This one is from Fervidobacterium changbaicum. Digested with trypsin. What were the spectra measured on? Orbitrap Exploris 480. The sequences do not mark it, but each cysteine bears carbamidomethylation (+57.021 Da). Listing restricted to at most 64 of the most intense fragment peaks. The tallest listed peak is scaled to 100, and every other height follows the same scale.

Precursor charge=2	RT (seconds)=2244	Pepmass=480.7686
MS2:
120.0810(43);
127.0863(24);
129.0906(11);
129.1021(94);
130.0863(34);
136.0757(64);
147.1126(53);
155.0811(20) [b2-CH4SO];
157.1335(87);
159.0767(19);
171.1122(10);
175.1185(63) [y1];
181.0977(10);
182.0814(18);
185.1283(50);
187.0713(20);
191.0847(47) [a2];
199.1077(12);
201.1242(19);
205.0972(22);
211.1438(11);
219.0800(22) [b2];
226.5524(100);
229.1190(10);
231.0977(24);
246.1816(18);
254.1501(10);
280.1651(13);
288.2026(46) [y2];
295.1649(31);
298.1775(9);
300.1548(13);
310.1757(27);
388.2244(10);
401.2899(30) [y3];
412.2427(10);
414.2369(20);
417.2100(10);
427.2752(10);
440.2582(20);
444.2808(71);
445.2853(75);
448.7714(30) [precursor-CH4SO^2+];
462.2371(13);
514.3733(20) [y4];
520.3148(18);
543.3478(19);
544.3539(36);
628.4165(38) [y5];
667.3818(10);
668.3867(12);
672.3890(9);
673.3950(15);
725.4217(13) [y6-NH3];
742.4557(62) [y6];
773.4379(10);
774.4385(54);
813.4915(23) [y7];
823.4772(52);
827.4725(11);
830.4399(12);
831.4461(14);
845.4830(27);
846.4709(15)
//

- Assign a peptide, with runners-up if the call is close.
  M[Oxidation]ANNLIIR
P(correct): 99%
Apparently also in the isolation window: LATEVPTVK [z=2] - 147.1126 y1 | 185.1283 b2 | 246.1816 y2 | 444.2808 y4 | 543.3478 y5 | 672.3890 y6 | 773.4379 y7